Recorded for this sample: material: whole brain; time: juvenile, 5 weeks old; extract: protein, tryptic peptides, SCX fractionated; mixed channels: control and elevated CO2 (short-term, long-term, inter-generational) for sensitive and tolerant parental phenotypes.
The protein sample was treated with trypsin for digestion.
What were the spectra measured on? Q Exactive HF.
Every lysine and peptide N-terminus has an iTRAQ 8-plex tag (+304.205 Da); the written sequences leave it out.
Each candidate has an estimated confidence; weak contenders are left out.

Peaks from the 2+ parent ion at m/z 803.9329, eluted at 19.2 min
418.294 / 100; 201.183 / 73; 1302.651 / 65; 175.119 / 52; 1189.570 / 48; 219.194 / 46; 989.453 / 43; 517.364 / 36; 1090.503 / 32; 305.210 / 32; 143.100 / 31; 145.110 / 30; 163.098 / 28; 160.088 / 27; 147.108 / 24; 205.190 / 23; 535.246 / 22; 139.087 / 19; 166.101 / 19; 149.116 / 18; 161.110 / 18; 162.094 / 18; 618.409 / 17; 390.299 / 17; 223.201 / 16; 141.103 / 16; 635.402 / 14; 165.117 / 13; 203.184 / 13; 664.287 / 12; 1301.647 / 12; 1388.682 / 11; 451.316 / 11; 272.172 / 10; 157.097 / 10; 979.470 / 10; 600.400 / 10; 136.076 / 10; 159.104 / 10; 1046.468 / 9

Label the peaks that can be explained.
y1+ +R 175.119, y5+ 535.246, y6+ +E 664.287, y9+ +PVE 989.453, y10+ +T 1090.503, y11+ +V 1189.570, b1+ +L 418.294, b2+ +V 517.364, b3+ +T 618.409, b3-H2O+ 600.400, a1+ 390.299, cleaved tag 305.210

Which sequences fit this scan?
LVTPVEEGSSER 99%

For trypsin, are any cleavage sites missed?
Zero.

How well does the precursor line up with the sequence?
Compared with the calculated m/z (803.9331), the error amounts to -0.3 ppm.

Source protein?
TP53-binding protein 1 (A0A3Q1ERQ5), residues 815 to 826 (other genes whose proteins hold it: 3).